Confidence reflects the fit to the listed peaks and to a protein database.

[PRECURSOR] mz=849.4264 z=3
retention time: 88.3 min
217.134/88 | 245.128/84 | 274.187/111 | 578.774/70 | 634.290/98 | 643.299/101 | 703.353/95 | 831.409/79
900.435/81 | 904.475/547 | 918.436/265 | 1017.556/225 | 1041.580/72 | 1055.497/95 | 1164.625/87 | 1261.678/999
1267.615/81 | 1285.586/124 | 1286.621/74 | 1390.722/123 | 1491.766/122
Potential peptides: {"NGFRLDGASHTEPFLGETLTEVR": "high, 90%"}
Modifications: none; Calculated mass: 2545.2561 Da; Matched intensity: 94%; Backbone bonds with an ion: 10 of 22; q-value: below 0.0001; Stretches of unproven order: N1-D6, G7-A8, G16-E21, V22-R23
Peaks accounted for:
217.134/88 "PF-CO internal" | 245.128/84 "PF internal" | 274.187/111 "y2+" | 578.774/70 "b11++" | 634.290/98 "b12-H2O++" | 643.299/101 "b12++" | 703.353/95 "b6+" | 831.409/79 "b8+"
900.435/81 "b9-H2O+" | 904.475/547 "y8+" | 918.436/265 "b9+" | 1017.556/225 "y9+" | 1041.580/72 "unknown" | 1055.497/95 "b10+" | 1164.625/87 "y10+" | 1261.678/999 "y11+"
1267.615/81 "unknown" | 1285.586/124 "b12+" | 1286.621/74 "unknown" | 1390.722/123 "y12+" | 1491.766/122 "y13+"

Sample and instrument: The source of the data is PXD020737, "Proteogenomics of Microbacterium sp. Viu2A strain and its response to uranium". The biological source of the sample is Microbacterium sp. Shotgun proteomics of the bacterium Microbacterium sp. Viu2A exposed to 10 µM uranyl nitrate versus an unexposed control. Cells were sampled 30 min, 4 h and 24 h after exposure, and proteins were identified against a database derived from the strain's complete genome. Sample conditions: strain: Viu2A. The enzyme used for digestion was trypsin. The experiment used Q Exactive HF as its mass spectrometer.